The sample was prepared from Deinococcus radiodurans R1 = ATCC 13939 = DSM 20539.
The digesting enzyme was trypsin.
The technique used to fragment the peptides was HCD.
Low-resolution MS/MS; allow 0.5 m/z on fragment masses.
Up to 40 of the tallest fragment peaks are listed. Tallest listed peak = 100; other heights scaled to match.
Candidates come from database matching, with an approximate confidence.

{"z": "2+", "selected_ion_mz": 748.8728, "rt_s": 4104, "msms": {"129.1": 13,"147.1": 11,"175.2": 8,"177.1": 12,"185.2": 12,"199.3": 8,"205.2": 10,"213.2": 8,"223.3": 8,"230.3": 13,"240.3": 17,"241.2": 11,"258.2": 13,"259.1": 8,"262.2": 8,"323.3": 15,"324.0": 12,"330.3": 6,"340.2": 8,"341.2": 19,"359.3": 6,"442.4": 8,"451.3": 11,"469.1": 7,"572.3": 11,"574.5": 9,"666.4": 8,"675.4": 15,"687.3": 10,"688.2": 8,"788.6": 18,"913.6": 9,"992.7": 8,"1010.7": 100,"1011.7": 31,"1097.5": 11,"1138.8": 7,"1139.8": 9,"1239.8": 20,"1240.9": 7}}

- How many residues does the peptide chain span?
  Residue count: 12.

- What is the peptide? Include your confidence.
  EQTQPLIDYYAR (near certain)

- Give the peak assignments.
  175.2 -> y1, 572.3 -> y4, 687.3 -> y5, 913.6 -> y7, 1010.7 -> y8, 1138.8 -> y9, 1239.8 -> y10, 258.2 -> b2, 359.3 -> b3, 992.7 -> y8-H2O, 675.4 -> y11-H2O 2+, 240.3 -> b2-H2O, 341.2 -> b3-H2O, 469.1 -> b4-H2O, 230.3 -> a2, 1011.7 -> y8 iso1, 1240.9 -> y10 iso1

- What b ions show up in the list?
  b2 and b3.

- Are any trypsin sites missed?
  No.

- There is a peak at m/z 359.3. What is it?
  Ion: b3. m/z: 359.3. Corresponds to the first 3 residues (EQT), charge 1+.

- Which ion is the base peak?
  For m/z 1010.7, the assignment is y8: the last 8 residues (PLIDYYAR), charge 1+.